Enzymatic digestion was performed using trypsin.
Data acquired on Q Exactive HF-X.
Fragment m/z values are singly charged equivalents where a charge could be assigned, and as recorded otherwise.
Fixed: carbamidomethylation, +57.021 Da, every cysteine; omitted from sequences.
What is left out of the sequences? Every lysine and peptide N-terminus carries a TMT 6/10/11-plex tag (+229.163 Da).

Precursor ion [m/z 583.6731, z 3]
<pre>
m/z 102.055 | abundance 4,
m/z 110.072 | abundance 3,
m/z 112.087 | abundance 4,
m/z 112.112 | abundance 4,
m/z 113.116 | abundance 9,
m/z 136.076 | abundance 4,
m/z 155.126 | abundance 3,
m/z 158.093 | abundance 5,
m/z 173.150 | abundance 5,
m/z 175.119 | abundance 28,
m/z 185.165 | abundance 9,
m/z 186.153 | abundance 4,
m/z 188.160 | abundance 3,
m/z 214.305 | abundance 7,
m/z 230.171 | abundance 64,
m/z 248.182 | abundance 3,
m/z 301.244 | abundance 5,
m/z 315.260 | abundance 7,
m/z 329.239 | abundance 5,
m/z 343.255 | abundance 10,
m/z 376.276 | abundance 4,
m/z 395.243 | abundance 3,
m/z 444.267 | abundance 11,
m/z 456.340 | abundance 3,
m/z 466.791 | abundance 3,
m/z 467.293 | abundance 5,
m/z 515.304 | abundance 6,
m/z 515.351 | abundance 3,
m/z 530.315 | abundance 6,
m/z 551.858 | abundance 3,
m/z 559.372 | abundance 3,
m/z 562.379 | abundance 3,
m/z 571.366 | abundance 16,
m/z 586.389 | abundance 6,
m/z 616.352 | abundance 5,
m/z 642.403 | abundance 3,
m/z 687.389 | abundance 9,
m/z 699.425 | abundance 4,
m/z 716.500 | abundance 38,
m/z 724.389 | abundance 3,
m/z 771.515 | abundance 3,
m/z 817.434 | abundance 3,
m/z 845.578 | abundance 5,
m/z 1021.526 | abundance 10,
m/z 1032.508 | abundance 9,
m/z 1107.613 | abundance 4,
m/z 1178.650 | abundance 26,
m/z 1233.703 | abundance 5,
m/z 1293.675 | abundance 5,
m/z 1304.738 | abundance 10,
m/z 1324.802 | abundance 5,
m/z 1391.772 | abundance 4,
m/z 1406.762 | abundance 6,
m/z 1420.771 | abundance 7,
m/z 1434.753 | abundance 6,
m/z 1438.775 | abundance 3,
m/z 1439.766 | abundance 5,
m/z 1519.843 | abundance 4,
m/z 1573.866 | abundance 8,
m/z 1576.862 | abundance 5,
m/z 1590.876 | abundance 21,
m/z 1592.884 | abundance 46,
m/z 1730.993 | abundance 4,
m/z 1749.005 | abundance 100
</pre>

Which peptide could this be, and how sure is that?
IIDAGPKGNYSR [confident, 99%]

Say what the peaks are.
112.087 imm. R-NH3; 136.076 imm. Y; 158.093 y1-NH3; 175.119 y1; 230.171 cleaved tag; 315.260 a1; 343.255 b1; 456.340 b2; 571.366 b3; 642.403 b4; 699.425 b5; 1107.613 y8; 1178.650 y9; 1293.675 y10; 1324.802 b9; 1406.762 y11; 1749.005 precursor

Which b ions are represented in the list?
b1, b2, b3, b4, b5 and b9.

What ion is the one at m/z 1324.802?
The peak at m/z 1324.802 is assigned to b9, which represents the first 9 residues (IIDAGPKGN), charge 1+.

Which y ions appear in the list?
y1, y8, y9, y10 and y11.

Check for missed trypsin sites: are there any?
1: after K7.